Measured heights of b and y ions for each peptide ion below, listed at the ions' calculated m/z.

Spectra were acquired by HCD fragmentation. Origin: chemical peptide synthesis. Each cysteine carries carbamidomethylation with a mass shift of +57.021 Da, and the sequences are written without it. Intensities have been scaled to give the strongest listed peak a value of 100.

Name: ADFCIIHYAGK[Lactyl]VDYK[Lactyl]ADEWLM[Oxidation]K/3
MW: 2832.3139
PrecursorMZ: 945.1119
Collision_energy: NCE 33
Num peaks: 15
147.113 67 y1
294.148 84 y2
297.159 10 y4++
334.140 14 b3
407.232 44 y3
593.312 45 y4
722.354 36 y5
837.381 66 y6
908.418 100 y7
1108.534 58 y8
1121.012 30 b18++
1148.519 50 b10
1271.598 23 y9
1386.625 30 y10
1742.831 31 y13

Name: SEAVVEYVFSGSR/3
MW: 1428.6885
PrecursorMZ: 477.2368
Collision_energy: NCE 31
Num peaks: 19
136.073 100 Imm-Y
175.119 23 y1
217.082 13 b2
262.151 4 y2
277.140 11 y5++
288.119 23 b3
319.172 24 y3
387.187 9 b4
406.204 32 y4
472.727 1 y8++
553.273 86 y5
607.314 28 y11++
615.298 9 b6
652.341 11 y6
778.362 9 b7
815.405 12 y7
877.430 10 b8
944.447 6 y8
1024.499 4 b9

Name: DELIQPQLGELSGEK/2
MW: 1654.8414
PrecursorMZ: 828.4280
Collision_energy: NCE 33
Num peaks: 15
147.113 19 y1
245.077 88 b2
333.177 3 y3
358.161 74 b3
420.209 7 y4
471.245 8 b4
529.280 3 y10++
533.293 8 y5
662.336 3 y6
719.357 22 y7
832.441 14 y8
960.500 3 y9
1057.552 100 y10
1185.611 7 y11
1298.695 5 y12

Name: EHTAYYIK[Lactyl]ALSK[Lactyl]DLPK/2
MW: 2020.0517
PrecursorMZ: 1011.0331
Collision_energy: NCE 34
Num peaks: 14
147.113 20 y1
244.166 68 y2
267.109 100 b2
357.250 8 y3
368.156 41 b3
439.194 24 b4
472.277 9 y4
602.257 18 b5
672.393 21 y5
759.425 15 y6
765.320 9 b6
943.546 7 y8
1143.662 10 y9
1256.746 8 y10

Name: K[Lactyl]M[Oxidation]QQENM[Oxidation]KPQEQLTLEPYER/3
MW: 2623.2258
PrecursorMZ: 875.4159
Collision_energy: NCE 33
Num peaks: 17
175.119 60 y1
348.159 45 b2
476.217 20 b3
564.278 100 y4
604.276 13 b4
693.320 47 y5
733.319 10 b5
751.878 17 y12++
806.404 43 y6
815.925 12 y13++
907.452 82 y7
1010.986 13 y16++
1020.536 49 y8
1139.044 14 y18++
1148.595 32 y9
1277.637 37 y10
1502.749 94 y12

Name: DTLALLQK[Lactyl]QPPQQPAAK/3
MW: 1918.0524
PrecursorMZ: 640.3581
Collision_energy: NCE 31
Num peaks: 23
145.097 3 y3++
147.113 23 y1
217.082 32 b2
218.150 16 y2
289.187 6 y3
330.166 35 b3
370.208 16 y7++
386.240 22 y4
401.203 53 b4
418.735 42 y8++
514.287 21 b5
627.371 13 b6
646.852 2 y11++
703.388 12 b12++
703.394 12 y12++
739.410 33 y7
755.430 3 b7
795.454 5 y14++
836.462 100 y8
886.981 1 b16++
964.521 10 y9
1083.604 1 b9
1164.637 4 y10

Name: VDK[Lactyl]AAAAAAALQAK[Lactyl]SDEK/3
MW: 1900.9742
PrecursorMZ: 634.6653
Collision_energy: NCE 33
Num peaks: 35
147.113 13 y1
215.103 3 b2
276.155 30 y2
314.669 3 b6++
339.669 2 y5++
350.187 26 b7++
375.187 1 y6++
385.706 61 b8++
391.182 16 y3
415.219 13 b3
421.224 39 b9++
439.217 2 y7++
456.743 8 b10++
478.214 52 y4
486.256 8 b4
495.759 4 y8++
557.293 14 b5
566.796 1 y10++
628.330 34 b6
678.330 60 y5
699.367 72 b7
749.368 100 y6
770.404 72 b8
841.441 38 b9
877.426 77 y7
878.442 32 b17++
912.479 20 b10
990.510 51 y8
1025.563 3 b11
1061.547 28 y9
1132.584 13 y10
1203.622 4 y11
1224.658 1 b13
1274.659 2 y12
1345.696 1 y13

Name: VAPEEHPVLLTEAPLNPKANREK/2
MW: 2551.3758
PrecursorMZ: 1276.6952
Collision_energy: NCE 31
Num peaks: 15
147.113 25 y1
171.113 7 b2
526.251 10 b5
617.337 5 y5
619.354 3 y11++
663.310 100 b6
760.362 33 b7
847.483 3 y15++
859.431 12 b8
968.531 14 b18++
972.515 37 b9
1085.599 84 b10
1386.726 15 b13
1596.863 3 b15
1710.906 5 b16

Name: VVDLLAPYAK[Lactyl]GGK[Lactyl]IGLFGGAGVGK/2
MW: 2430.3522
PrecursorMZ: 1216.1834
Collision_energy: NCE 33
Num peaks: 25
147.113 9 y1
199.144 17 b2
204.134 33 y2
303.203 9 y3
314.171 100 b3
360.224 22 y4
427.255 41 b4
431.261 18 y5
488.283 19 y6
540.339 19 b5
545.304 51 y7
611.376 7 b6
692.373 42 y8
805.457 20 y9
862.473 50 y17++
862.478 50 y10
910.999 8 y18++
975.562 26 y11
1175.678 8 y12
1199.667 50 b11
1232.700 18 y13
1289.721 39 y14
1489.837 19 y15
1560.874 10 y16
1820.990 26 y18

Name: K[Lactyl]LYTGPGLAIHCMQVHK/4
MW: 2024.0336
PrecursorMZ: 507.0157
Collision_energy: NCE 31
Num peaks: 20
147.113 100 y1
239.139 2 b3++
284.172 23 y2
314.207 21 b2
321.673 1 y5++
395.211 15 b7++
431.890 3 y11+++
477.271 28 b3
483.248 28 y13+++
511.299 4 y4
548.274 1 b14+++
571.285 5 y15+++
578.318 2 b4
618.821 6 y10++
635.340 20 b5
647.331 9 y11++
695.858 1 y12++
724.368 17 y13++
789.414 9 b7
902.498 1 b8

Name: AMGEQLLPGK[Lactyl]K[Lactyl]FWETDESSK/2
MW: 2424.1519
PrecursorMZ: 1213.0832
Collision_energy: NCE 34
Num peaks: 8
147.113 24 y1
389.149 26 b4
630.292 53 b6
666.294 51 y6
795.337 25 y7
981.416 58 y8
1128.484 42 y9
1682.791 100 y13

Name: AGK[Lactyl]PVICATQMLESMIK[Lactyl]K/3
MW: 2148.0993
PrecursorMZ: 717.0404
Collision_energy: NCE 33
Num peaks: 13
129.066 11 b2
147.113 81 y1
329.182 100 b3
347.229 91 y2
460.313 22 y3
525.303 30 b5
591.353 12 y4
638.387 30 b6
678.385 34 y5
807.428 46 y6
920.512 29 y7
1051.553 22 y8
1179.611 7 y9

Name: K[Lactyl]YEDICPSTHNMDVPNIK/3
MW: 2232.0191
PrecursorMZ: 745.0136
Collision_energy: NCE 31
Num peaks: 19
147.113 100 y1
260.197 24 y2
364.187 64 b2
471.293 91 y4
493.229 25 b3
534.269 14 y9++
570.361 44 y5
584.793 4 y10++
608.256 41 b4
628.309 5 y11++
676.835 47 y12++
685.388 5 y6
721.340 3 b5
816.428 12 y7
930.401 7 b15++
930.471 28 y8
1067.530 13 y9
1168.578 6 y10
1352.663 44 y12

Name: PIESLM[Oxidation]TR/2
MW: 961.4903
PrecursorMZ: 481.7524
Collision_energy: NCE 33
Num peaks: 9
175.119 24 y1
211.144 41 b2
340.187 10 b3
423.202 4 y3
427.219 5 b4
536.286 5 y4
623.318 28 y5
752.361 100 y6
865.445 44 y7